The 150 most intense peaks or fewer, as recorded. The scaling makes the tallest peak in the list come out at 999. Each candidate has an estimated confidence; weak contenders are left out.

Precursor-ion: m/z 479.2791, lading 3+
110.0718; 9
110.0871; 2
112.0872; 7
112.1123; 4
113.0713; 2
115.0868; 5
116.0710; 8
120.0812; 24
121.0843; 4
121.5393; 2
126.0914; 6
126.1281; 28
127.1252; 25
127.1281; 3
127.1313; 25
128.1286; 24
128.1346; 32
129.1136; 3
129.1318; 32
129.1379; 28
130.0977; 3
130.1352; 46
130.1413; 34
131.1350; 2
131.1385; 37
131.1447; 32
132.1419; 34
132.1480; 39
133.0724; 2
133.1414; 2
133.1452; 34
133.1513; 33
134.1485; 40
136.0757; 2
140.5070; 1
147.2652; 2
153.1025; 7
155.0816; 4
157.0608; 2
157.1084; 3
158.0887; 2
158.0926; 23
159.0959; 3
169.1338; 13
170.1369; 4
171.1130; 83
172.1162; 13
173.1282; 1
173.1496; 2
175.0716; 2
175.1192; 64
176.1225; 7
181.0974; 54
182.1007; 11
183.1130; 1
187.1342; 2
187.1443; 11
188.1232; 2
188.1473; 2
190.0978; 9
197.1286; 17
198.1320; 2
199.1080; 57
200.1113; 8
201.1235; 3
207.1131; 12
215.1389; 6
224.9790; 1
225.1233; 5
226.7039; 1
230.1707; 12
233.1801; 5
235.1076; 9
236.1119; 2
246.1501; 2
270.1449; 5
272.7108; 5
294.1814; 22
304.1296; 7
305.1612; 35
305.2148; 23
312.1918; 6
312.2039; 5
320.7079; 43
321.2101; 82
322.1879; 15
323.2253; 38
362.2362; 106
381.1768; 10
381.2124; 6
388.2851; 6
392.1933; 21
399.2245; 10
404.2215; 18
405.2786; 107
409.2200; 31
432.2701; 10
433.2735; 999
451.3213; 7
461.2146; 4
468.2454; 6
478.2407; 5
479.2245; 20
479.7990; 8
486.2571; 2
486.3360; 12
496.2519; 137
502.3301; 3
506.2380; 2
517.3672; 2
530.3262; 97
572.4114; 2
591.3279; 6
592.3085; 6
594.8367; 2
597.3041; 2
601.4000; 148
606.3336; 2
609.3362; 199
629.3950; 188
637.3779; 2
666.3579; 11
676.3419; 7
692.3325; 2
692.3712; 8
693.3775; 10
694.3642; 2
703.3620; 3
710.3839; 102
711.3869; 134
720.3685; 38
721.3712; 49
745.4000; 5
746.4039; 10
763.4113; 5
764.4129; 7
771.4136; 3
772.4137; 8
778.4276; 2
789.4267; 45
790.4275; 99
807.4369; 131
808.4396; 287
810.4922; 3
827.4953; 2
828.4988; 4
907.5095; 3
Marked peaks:
ion	m/z
y1 +R	175.12
y2 +F	322.19
y3 +S	409.22
y4 +S	496.25
y5 +L	609.34
y6 +T	710.38
y7 +P	807.44
y7++	404.22
b1 +[+304.2071]-G	362.24
b2 +A	433.27
b3 +P	530.33
b4 +V	629.40
b6 +PT	827.50
y1-H2O	157.11
y1-NH3	158.09
y3-NH3	392.19
y4-H2O	478.24
y5-H2O	591.33
y5-NH3	592.31
y6-H2O	692.37
y7-H2O	789.43
a2	405.28
a3	502.33
a4	601.40
internal SS-H2O	157.06
internal PV-CO	169.13
internal PT-CO	171.11
internal LS-CO	173.13
internal SS	175.07
internal PT-H2O	181.10
internal LS-H2O	183.11
internal TL-CO	187.14
internal PV	197.13
internal PT	199.11
internal LS	201.12
internal SF-CO	207.11
internal TL	215.14
internal SF	235.11
internal PVP	294.18
internal PTL	312.19
internal PTLS	399.22
internal PTLSS	486.26
imm. R-NH3	112.09
imm. F	120.08
imm. R	129.11
intact tag	305.21
tag reporter	126.13
tag reporter	127.13
tag reporter	127.13
tag reporter	127.13
tag reporter	128.13
tag reporter	128.13
tag reporter	129.13
tag reporter	129.14
tag reporter	130.14
tag reporter	130.14
tag reporter	131.14
tag reporter	131.14
tag reporter	131.14
tag reporter	132.14
tag reporter	132.15
tag reporter	133.14
tag reporter	133.15
tag reporter	133.15
tag reporter	134.15
imm. F iso1	121.08
y1-NH3 iso1	159.10
internal PV-CO iso1	170.14
internal PT-CO iso1	172.12
y1 iso1	176.12
internal PT-H2O iso1	182.10
internal TL-CO iso1	188.15
internal PV iso1	198.13
internal PT iso1	200.11
internal SF iso1	236.11
Top candidate: [+304.2071]-GAPVPTLSSFR (very high)
Mods: a TMTpro tag on the N-terminus
Chemical formula: C59[13C]7H107N15[15N]2O18
Theoretical neutral mass: 1434.8156 Da
Precursor error: -0.1 ppm
Share of listed intensity explained: 75%
Bond coverage: 10 of 10
Protein match: Desmin (DES, A0A9F2KTA2)
Residues: 50-60
Taxon: Python bivittatus
Precursor neutral mass: 1434.815 Da

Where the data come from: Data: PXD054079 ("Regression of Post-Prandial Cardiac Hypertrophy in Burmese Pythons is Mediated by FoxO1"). The biological source of the sample is Python bivittatus. The sample: material: heart ventricle tissue; mixed: pooled feeding timepoints (TMT multiplex). Cleaved with trypsin. Spectra were acquired on Q Exactive HF-X. Processing: isotope clusters collapsed and converted to charge 1; other peaks left as measured.